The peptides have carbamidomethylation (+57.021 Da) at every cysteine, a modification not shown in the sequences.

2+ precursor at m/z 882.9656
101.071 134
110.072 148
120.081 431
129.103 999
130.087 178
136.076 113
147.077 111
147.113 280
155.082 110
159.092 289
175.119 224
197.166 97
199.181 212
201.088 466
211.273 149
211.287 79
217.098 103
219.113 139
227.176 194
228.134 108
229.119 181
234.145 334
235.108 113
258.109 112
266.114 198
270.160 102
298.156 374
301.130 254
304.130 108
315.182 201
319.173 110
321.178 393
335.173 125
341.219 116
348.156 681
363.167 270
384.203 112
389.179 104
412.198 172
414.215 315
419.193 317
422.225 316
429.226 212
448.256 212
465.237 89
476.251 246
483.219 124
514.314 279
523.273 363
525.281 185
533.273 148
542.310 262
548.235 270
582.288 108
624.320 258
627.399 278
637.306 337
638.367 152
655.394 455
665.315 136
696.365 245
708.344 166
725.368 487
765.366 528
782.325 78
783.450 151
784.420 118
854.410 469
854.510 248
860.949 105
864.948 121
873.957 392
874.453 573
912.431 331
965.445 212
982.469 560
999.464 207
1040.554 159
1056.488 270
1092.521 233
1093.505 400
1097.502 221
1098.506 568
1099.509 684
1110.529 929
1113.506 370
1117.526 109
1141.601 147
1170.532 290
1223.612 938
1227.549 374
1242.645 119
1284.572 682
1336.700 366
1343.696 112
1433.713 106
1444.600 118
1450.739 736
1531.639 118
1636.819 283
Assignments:
y1 147.113
y2 234.145
y3 321.178
y4 422.225
y5 523.273
y6 624.320
y7 725.368
y8 854.410
y9 982.469
y10 1110.529
y11 1223.612
y12 1336.700
y13 1450.739
y14 1636.819
b2 315.182
b3 429.226
b4 542.310
b5 655.394
b6 783.450
b8 1040.554
b9 1141.601
b10 1242.645
b11 1343.696
y1-H2O 129.103
y1-NH3 130.087
y7-NH3 708.344
y8-NH3^2 419.193
y9-NH3 965.445
y10-H2O 1092.521
y10-NH3 1093.505
y13-NH3 1433.713
b2-NH3 298.156
b3-NH3 412.198
b4-NH3 525.281
b5-NH3 638.367
a4 514.314
a5 627.399
prec-H2O^2 873.957
prec-NH3^2 874.453
internal LL-CO 199.181
internal LL 227.176
internal NL 228.134
internal QQ[+0.9840] 258.109
internal WN 301.130
internal NLL 341.219
internal WNL 414.215
Imm-Q 101.071
Imm-W 159.092
Likeliest peptide: KWNLLQQQ[+0.9840]TTTTSSK [99%]
Formula: C76H125N21O27 | Monoisotopic mass: 1763.9054 Da | Bond coverage: 14 of 14 | Protein match: Keratin, type II cytoskeletal 4 (KRT4, P19013) | Species: Homo sapiens | Measured neutral mass: 1763.917 Da | Order not shown by the fragments: none

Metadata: This one is from Homo sapiens. Sample details: material: stimulated saliva; extract: LysC and trypsin digest; method: nano-LC C18 reversed phase, Q Exactive HF, top12 DDA HCD. Fragmented using HCD.